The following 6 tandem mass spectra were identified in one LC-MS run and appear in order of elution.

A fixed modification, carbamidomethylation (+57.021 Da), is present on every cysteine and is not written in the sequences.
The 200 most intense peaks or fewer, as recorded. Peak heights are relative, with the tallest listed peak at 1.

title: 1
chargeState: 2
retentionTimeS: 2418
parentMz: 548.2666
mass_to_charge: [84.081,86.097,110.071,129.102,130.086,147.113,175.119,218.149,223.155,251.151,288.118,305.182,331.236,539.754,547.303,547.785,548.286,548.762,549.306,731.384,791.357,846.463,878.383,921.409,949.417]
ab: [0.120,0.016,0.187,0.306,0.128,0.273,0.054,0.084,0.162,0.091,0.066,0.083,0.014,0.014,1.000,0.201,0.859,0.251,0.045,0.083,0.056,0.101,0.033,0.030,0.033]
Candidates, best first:
1. NRMPYESAK | probable
Modified residues: none; Molecular formula: C46H74N14O15S; Precursor error: +0.7 ppm; Matched intensity: 28%; Residues whose order the peaks leave open: N1-E6
Fragment ions: y1 = 147.113; y2 = 218.149; y3 = 305.182; b6 = 791.357; b7 = 878.383; b8 = 949.417; y1-H2O = 129.102; y1-NH3 = 130.086; prec-NH3++ = 539.754; internal ESA = 288.118; immonium K-NH3 = 84.081

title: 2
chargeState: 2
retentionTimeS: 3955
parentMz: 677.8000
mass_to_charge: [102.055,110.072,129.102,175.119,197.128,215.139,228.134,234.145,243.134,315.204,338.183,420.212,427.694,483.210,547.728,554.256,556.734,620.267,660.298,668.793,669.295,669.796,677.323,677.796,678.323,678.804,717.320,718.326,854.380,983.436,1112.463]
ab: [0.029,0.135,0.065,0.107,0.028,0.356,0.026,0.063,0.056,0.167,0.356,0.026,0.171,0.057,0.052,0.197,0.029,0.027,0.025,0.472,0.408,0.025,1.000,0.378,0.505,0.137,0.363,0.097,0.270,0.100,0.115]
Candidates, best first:
1. ELEEHYSEYR | secure
Modified residues: none; Molecular formula: C59H83N15O22; Precursor error: +1.3 ppm; Matched intensity: 63%; Residues whose order the peaks leave open: E1-L2, S7-E8
Fragment ions: y1 = 175.119; y2 = 338.183; y4 = 554.256; y5 = 717.320; y6 = 854.380; y6++ = 427.694; y8 = 1112.463; y8++ = 556.734; b2 = 243.134; y8-H2O++ = 547.728; b4-H2O = 483.210; b5-H2O = 620.267; a1 = 102.055; a2 = 215.139; prec-H2O++ = 668.793; prec++ = 677.796; immonium H = 110.072; prec-H2O++ iso1 = 669.295; prec-H2O++ iso2 = 669.796; y5 iso1 = 718.326

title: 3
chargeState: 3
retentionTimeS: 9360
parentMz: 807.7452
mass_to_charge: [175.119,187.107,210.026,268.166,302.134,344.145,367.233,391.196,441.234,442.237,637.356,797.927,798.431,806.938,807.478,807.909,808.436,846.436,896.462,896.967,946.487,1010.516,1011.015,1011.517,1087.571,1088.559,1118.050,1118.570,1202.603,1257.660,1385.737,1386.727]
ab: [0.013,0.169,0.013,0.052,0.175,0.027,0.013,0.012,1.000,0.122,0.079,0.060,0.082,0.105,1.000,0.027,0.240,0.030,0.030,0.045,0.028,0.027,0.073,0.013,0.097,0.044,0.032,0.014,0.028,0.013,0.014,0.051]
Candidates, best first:
1. SVDVEVTSAFALDQEQQDKLAK | probable
Modified residues: none; Molecular formula: C104H169N27O39; Precursor error: +2.8 ppm; Matched intensity: 21%; Residues whose order the peaks leave open: S1-V2, S8-F10, A11-L12, Q14-K22
Fragment ions: y9 = 1087.571; y10 = 1202.603; y12 = 1386.727; y15++ = 846.436; y16++ = 896.967; y17++ = 946.487; y18++ = 1011.015; y20++ = 1118.050; b2 = 187.107; b3 = 302.134; internal DVE = 344.145; y18++ iso1 = 1011.517

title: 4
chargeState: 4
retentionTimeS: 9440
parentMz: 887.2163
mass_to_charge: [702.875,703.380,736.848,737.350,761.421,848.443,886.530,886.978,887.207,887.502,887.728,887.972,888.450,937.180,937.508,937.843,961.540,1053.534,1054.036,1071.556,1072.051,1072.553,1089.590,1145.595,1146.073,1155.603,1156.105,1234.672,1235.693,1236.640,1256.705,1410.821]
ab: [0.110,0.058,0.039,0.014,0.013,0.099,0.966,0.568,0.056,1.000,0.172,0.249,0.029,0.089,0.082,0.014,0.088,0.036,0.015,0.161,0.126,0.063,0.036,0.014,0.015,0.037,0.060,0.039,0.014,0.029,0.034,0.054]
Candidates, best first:
1. LAKGELHVISAHPSPMLSASDPAFQLSDTIEKR | probable
Modified residues: none; Molecular formula: C156H253N43O49S; Precursor error: +0.4 ppm; Matched intensity: 22%; Residues whose order the peaks leave open: L1-H12, P13-S14, P15-D21, P22-A23, D28-R33
Fragment ions: y6 = 761.421; y7 = 848.443; y8 = 961.540; y9 = 1089.590; y10 = 1236.640; y12++ = 702.875; y19++ = 1053.534; y21++ = 1145.595; b12 = 1256.705; b21++ = 1071.556; b23++ = 1155.603; y12++ iso1 = 703.380; y19++ iso1 = 1054.036; b21++ iso1 = 1072.051; b21++ iso2 = 1072.553; b23++ iso1 = 1156.105

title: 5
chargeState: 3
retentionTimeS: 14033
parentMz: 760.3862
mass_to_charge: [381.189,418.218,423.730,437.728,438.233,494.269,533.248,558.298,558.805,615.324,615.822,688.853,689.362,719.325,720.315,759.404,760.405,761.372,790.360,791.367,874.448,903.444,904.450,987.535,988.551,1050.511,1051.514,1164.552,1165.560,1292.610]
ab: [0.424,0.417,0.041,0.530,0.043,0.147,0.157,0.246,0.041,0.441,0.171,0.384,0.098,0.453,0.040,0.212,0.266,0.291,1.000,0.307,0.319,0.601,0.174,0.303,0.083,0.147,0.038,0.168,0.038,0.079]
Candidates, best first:
1. SHTHGLQLLQNFIAWDGRW | secure
Modified residues: none; Molecular formula: C105H151N31O27; Precursor error: -1.2 ppm; Matched intensity: 87%; Residues whose order the peaks leave open: S1-Q7, G17-W19
Fragment ions: y3 = 418.218; y4 = 533.248; y5 = 719.325; y6 = 790.360; y7 = 903.444; y8 = 1050.511; y9 = 1164.552; y10 = 1292.610; b7++ = 381.189; b8 = 874.448; b8++ = 437.728; b9 = 987.535; b9++ = 494.269; b10++ = 558.298; b11++ = 615.324; b12++ = 688.853; b8++ iso1 = 438.233; b10++ iso1 = 558.805; b11++ iso1 = 615.822; y6 iso1 = 791.367; y7 iso1 = 904.450; y8 iso1 = 1051.514; y9 iso1 = 1165.560

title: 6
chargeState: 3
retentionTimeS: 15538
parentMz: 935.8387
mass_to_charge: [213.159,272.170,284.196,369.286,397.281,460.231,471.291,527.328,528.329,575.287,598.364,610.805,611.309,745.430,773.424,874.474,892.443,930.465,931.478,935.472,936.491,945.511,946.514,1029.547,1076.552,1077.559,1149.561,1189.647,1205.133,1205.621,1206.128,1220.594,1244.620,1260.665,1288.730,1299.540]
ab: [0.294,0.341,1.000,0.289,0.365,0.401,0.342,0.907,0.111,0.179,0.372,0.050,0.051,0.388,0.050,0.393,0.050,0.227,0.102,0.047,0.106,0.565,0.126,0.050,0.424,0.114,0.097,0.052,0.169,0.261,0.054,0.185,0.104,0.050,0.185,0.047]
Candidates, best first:
1. LVAIPPQAADLQAWAALMAEFAPGVVR | probable
Modified residues: none; Molecular formula: C130H205N33O34S; Precursor error: -3.7 ppm; Matched intensity: 68%; Residues whose order the peaks leave open: L1-V2, P5-A13, W14-A15, P23-R27
Fragment ions: y5 = 527.328; y6 = 598.364; y7 = 745.430; y8 = 874.474; y9 = 945.511; y10 = 1076.552; y11 = 1189.647; y12 = 1260.665; y23++ = 1205.133; b2 = 213.159; b3 = 284.196; b4 = 397.281; b13 = 1288.730; a4 = 369.286; y5 iso1 = 528.329; y9 iso1 = 946.514; y10 iso1 = 1077.559

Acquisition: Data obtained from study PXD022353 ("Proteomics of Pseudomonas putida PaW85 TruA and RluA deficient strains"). This sample is of Pseudomonas putida KT2440 origin. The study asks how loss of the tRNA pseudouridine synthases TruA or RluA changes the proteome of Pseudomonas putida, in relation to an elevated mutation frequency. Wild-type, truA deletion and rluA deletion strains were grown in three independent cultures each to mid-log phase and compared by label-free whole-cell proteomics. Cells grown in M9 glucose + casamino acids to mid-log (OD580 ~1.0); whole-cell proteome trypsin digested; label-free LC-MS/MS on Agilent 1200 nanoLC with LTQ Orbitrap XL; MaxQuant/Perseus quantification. Sample conditions: strain: PaW85 (KT2440 isogenic); material: whole cells; genotype: truA deletion; medium: M9 glucose + casamino acids; time: mid-log phase. Proteins were subjected to digestion with trypsin. The instrument in this experiment was LTQ Orbitrap XL.